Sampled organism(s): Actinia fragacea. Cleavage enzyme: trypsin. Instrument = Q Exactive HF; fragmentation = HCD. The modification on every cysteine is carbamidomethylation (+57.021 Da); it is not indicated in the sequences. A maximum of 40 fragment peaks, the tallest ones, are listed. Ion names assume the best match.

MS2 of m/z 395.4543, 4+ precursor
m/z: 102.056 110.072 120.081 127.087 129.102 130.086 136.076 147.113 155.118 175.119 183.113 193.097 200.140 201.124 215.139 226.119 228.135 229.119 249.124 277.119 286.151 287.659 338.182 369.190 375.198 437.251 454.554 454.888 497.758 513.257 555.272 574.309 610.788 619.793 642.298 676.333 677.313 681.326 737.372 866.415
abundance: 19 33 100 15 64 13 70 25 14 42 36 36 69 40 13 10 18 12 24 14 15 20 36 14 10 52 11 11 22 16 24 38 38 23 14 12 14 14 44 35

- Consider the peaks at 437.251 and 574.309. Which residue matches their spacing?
  Observed difference: 137.058. Matching residue: histidine (H). Residue mass: 137.059.

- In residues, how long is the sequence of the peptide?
  Length: 12 residues.

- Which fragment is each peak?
  175.119 is y1; 338.182 is y2; 437.251 is y3; 574.309 is y4; 287.659 is y4 2+; 737.372 is y5; 369.190 is y5 2+; 866.415 is y6; 497.758 is y7 2+; 555.272 is y8 2+; 619.793 is y9 2+; 676.333 is y10 2+; 228.135 is b2; 610.788 is y9-H2O 2+; 200.140 is a2; 102.056 is imm. E; 110.072 is imm. H; 136.076 is imm. Y

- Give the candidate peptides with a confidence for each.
  INLEDKEYHVYR
How sure: confident, 99%

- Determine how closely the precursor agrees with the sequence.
  The expected m/z is 395.4532, making the error +2.7 ppm.